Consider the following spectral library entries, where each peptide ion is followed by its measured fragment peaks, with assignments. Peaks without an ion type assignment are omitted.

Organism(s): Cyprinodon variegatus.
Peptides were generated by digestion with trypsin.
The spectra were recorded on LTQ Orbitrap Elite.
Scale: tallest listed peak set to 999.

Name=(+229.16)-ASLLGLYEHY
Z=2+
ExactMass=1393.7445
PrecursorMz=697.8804
Ion m/z | abundance | annotation
----- | ----- | -----
102.055 | 48 | imm E
110.071 | 808 | imm H
136.076 | 300 | imm Y
230.170 | 278 | tag ion
249.098 | 70 | int. EH-H2O
267.109 | 92 | int. EH
273.213 | 61 | a1
301.129 | 51 | y2-H2O
301.208 | 69 | b1
319.140 | 246 | y2
360.245 | 43 | a2
388.239 | 263 | b2
430.173 | 57 | y3-H2O
448.183 | 39 | y3
473.329 | 128 | a3
501.323 | 417 | b3
611.245 | 47 | y4
614.407 | 331 | b4
671.429 | 999 | b5
756.519 | 159 | a6
784.513 | 385 | b6
947.578 | 139 | b7
Est. probability: 99%

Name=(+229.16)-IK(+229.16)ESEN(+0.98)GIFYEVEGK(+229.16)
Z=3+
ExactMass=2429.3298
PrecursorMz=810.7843
Ion m/z | abundance | annotation
----- | ----- | -----
120.081 | 112 | imm F
136.076 | 156 | imm Y
230.170 | 549 | tag ion
293.114 | 61 | int. YE
315.259 | 79 | a1
343.255 | 82 | b1
376.276 | 88 | y1
433.297 | 264 | y2
562.340 | 288 | y3
661.407 | 231 | y4
790.452 | 165 | y5
829.556 | 102 | b3
953.507 | 216 | y6
1045.627 | 281 | b5
1100.574 | 51 | y7
1160.655 | 999 | b6
1217.678 | 938 | b7
1302.766 | 343 | a8
1330.756 | 346 | b8
1477.828 | 280 | b9
1640.894 | 70 | b10
Est. probability: 99%

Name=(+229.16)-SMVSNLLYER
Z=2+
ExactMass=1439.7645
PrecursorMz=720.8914
Ion m/z | abundance | annotation
----- | ----- | -----
136.076 | 410 | imm Y
175.119 | 704 | y1
230.170 | 880 | tag ion
315.167 | 166 | int. SNL
317.203 | 183 | b1
448.243 | 213 | b2
547.312 | 224 | b3
580.309 | 122 | y4
616.333 | 153 | b4-H2O
634.343 | 263 | b4
748.383 | 999 | b5
861.468 | 353 | b6
894.467 | 240 | y7
974.551 | 261 | b7
Est. probability: 99%

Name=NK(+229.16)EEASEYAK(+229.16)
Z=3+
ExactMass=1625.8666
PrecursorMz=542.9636
Ion m/z | abundance | annotation
----- | ----- | -----
102.055 | 477 | imm E
136.076 | 484 | imm Y
189.087 | 105 | int. SE-CO
217.082 | 111 | int. SE
230.170 | 792 | tag ion
231.097 | 54 | int. EE-CO
241.082 | 120 | int. EE-H2O
259.093 | 111 | int. EE
376.276 | 661 | y1
444.313 | 203 | a2
447.313 | 999 | y2
472.308 | 940 | b2
487.308 | 75 | int. K(+229.16)E
573.357 | 132 | a3
601.350 | 636 | b3
610.376 | 620 | y3
616.350 | 91 | int. K(+229.16)EE
702.400 | 146 | a4
721.407 | 111 | y4-H2O
730.393 | 261 | b4
739.418 | 180 | y4
773.436 | 62 | a5
801.427 | 106 | b5
826.451 | 202 | y5
888.464 | 62 | b6
Est. probability: 99%

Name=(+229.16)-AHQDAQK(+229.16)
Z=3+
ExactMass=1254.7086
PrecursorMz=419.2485
Ion m/z | abundance | annotation
----- | ----- | -----
110.071 | 262 | imm H
230.170 | 368 | tag ion
244.093 | 29 | int. QD
273.212 | 196 | a1
301.207 | 544 | b1
376.276 | 311 | y1
410.271 | 999 | a2
438.266 | 698 | b2
487.307 | 180 | y2-NH3
504.334 | 172 | y2
538.327 | 75 | a3
549.297 | 26 | b3-NH3
558.344 | 27 | y3-NH3
566.326 | 167 | b3
575.371 | 133 | y3
664.326 | 269 | b4-NH3
681.351 | 460 | b4
690.399 | 81 | y4
735.359 | 29 | b5-NH3
752.388 | 31 | b5
801.431 | 25 | y5-NH3
Est. probability: 90%